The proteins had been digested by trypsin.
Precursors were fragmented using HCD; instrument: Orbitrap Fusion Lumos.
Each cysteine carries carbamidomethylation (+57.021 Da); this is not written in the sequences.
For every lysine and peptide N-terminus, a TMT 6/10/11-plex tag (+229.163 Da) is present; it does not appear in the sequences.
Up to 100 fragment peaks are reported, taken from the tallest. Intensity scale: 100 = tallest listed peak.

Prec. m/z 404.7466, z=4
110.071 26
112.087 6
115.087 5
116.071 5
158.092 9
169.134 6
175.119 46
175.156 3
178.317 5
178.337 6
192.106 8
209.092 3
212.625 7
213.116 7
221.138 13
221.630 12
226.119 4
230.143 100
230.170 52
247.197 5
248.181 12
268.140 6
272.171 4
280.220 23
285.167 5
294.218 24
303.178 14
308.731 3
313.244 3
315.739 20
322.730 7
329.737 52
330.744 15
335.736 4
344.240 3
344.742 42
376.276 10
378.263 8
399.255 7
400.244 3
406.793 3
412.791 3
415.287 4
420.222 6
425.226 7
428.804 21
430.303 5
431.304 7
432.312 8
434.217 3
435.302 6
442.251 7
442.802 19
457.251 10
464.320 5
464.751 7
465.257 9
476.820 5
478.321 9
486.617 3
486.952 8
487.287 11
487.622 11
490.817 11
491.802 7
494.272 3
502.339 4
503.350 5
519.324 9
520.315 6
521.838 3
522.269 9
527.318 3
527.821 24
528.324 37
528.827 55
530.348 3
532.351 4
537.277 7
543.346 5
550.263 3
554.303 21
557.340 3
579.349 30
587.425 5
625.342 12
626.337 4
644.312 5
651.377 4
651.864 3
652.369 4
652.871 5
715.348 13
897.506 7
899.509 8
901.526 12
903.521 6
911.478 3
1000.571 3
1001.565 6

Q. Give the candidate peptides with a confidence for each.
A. KTPVASDQRR
Probability correct: 0.99

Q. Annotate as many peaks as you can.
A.
imm. R-NH3	112.087
y1-NH3	158.092
y1	175.119
y4^3	192.106
y3-NH3^2	221.630
y3^2	230.143
cleaved tag	230.170
b1^2	294.218
b2-H2O^2	335.736
b2^2	344.742
precursor-H2O^4	400.244
y3-NH3	442.251
b4^2	442.802
y8^2	464.751
b5^2	478.321
b6^2	521.838
b7^2	579.349
b1	587.425
y5-NH3	644.312
y6-NH3	715.348

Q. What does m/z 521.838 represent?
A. The signal at m/z 521.838 corresponds to b6^2, namely the first 6 residues (KTPVAS), charge 2+.

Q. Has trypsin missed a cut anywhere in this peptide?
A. 2 skipped, after K1 and R9.

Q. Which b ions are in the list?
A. b1, b2, b4, b5, b6 and b7.